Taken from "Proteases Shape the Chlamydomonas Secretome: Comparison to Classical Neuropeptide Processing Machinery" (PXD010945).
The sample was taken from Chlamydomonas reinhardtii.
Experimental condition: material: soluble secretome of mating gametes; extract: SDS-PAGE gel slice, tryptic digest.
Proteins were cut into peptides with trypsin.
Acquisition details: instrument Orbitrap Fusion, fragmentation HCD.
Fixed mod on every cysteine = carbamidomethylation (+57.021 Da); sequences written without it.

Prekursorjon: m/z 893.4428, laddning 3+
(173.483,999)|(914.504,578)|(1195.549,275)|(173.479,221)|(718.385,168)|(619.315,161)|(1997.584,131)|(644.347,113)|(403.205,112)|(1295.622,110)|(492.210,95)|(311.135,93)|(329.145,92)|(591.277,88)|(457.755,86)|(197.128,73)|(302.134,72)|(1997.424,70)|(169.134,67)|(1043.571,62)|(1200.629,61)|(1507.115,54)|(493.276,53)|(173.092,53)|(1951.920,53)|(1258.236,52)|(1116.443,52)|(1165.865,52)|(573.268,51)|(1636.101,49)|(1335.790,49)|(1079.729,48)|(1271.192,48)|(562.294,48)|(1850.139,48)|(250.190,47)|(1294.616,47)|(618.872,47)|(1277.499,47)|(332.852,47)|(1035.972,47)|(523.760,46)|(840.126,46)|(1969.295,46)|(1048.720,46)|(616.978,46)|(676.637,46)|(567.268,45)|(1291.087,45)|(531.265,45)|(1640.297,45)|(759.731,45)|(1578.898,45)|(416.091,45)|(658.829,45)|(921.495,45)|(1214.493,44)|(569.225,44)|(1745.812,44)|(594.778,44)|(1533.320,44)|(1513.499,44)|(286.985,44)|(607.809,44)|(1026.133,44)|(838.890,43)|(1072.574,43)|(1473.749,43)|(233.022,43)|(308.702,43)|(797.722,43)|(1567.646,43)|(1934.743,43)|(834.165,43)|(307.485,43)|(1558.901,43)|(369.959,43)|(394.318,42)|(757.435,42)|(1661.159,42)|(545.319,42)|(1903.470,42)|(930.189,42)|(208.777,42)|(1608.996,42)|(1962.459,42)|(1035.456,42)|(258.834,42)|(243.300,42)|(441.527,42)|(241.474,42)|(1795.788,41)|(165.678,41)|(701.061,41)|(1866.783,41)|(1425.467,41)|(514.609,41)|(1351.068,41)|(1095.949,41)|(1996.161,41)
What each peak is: 619.32 is y_7, 718.39 is y_8 +V, 914.50 is y_10 +PV, 457.76 is y_10²⁺, 493.28 is y_11²⁺ +A, 1072.57 is y_12 +S, 173.09 is b_2 +TA, 302.13 is b_3 +E, 1200.63 is b_11
Peptide candidates:
* TAEIFLSHSTIDSGM(ox)SAPVVGASSAAR	strong
Mods: oxidation on M15
Chemical formula: C113H184N32O41S
Calculated monoisotopic mass: 2677.3017 Da
Precursor error: +1.8 ppm
Cleavages seen: 8 of 26
Source protein: Protein HGH1 homolog (CHLRE_10g437100v5, A8IGB6)
Protein's organism: Chlamydomonas reinhardtii
Precursor neutral mass: 2677.307 Da
Residues whose order the peaks leave open: T1-A2, I4-I11, D12-M15, P18-V19, G21-R27